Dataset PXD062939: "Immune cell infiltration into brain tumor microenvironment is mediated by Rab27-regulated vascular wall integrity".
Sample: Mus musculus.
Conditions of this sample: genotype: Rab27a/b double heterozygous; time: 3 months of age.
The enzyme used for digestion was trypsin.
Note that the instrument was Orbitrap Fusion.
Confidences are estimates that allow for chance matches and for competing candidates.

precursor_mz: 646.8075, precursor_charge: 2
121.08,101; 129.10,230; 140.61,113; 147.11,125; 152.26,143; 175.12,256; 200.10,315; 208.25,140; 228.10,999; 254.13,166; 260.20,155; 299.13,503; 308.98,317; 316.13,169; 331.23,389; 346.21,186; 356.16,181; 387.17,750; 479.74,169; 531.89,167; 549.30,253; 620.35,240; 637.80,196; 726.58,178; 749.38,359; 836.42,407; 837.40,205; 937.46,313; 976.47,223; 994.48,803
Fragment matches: 175.12 (y1), 549.30 (y5), 620.35 (y6), 749.38 (y7), 836.42 (y8), 937.46 (y9), 994.48 (y10), 228.10 (b3), 299.13 (b4), 356.16 (b5), 976.47 (y10-H2O), 200.10 (a3), 637.80 (precursor-H2O^2)
Best hit: [Formyl]-AGAAGTSEATSSVR [probable, 90%]
Molecular formula: C50H85N17O23
Precursor error: +0.0 ppm
Intensity explained: 58%
Backbone bonds with an ion: 8 of 13
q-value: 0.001
Protein: Basal cell adhesion molecule (Bcam, Q9R069)
Location: 122-135
Observed mass: 1291.600 Da
Residues the ladder does not order: A1-A3, T10-V13